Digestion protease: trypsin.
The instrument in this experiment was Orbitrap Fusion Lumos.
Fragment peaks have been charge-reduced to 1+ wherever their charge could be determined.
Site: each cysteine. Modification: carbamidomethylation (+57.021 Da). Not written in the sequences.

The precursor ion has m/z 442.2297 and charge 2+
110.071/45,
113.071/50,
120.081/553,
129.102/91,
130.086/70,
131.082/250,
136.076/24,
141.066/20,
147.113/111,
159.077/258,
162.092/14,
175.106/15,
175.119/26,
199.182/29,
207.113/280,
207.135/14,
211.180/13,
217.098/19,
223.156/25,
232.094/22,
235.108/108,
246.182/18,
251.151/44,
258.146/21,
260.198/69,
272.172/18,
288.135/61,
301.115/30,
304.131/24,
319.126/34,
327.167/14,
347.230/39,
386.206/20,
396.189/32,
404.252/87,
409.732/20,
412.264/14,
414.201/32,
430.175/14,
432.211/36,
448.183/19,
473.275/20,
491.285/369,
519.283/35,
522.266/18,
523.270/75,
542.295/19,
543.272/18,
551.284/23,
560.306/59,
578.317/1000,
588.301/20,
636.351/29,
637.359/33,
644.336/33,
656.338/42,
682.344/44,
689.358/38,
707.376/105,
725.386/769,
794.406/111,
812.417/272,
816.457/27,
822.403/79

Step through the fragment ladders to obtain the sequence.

Precursor (2+) at m/z 442.2297: neutral mass 882.445 Da.

y ladder, read from the C-terminal end, beginning with water plus a proton (19.018):
y1 147.113: +128.095 = K
y2 260.198: +113.085 = L/I
y3 347.230: +87.032 = S
y4 404.252: +57.022 = G
y5 491.285: +87.033 = S
y6 578.317: +87.032 = S
y7 725.386: +147.069 = F
y8 812.417: +87.031 = S
Delta (MH+ - last y): 71.04 = A

The peptide that matches is ASFSSGSLK, with a calculated mass of 882.445 Da. The masses do not tell L from I, so that choice is not read from the ladders.

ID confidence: secure, 99%
Peak identities: F immonium 120.081, y1-H2O 129.102, y1-NH3 130.086, a2 131.082, b2-H2O 141.066, y1 147.113, b2 159.077, int(SF-CO) 207.113, int(SF-H2O) 217.098, int(SSG) 232.094, int(SF) 235.108, int(GSL) 258.146, y2 260.198, b3-H2O 288.135, int(SSGS) 319.126, y3 347.230, y4 404.252, y5-H2O 473.275, y5 491.285, y6-H2O 560.306, y6 578.317, y7-H2O 707.376, y7 725.386, y8-H2O 794.406, y8 812.417